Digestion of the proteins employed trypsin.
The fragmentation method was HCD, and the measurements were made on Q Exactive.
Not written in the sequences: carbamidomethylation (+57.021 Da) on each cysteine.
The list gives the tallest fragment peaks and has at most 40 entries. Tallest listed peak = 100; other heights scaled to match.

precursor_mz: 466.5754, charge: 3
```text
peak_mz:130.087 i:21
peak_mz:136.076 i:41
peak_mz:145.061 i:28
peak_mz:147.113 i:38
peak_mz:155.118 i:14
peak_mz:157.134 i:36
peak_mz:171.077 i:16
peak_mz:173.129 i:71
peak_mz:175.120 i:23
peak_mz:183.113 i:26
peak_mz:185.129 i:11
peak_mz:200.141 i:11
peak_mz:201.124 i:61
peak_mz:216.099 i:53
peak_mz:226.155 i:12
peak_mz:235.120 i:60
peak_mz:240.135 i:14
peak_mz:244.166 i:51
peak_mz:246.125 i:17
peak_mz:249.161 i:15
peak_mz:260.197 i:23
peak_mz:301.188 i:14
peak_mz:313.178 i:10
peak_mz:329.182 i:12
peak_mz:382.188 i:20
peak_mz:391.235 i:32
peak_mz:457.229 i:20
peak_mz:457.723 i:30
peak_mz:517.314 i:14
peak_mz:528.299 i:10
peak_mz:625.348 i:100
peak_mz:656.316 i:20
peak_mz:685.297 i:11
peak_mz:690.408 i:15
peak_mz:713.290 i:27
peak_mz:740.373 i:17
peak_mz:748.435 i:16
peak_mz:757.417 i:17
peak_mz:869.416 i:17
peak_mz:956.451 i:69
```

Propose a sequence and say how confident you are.
LSGALSEDPHFPK
Assignment confidence: 0.99

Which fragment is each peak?
  147.113 y1
  244.166 y2
  391.235 y3
  528.299 y4
  625.348 y5
  313.178 y5^2+
  740.373 y6
  869.416 y7
  956.451 y8
  201.124 b2
  329.182 b4
  130.087 y1-NH3
  226.155 y2-H2O
  183.113 b2-H2O
  240.135 b3-H2O
  173.129 a2
  301.188 a4
  145.061 internal SG
  157.134 internal AL-CO
  185.129 internal AL
  216.099 internal SGA
  235.120 internal PH
  382.188 internal PHF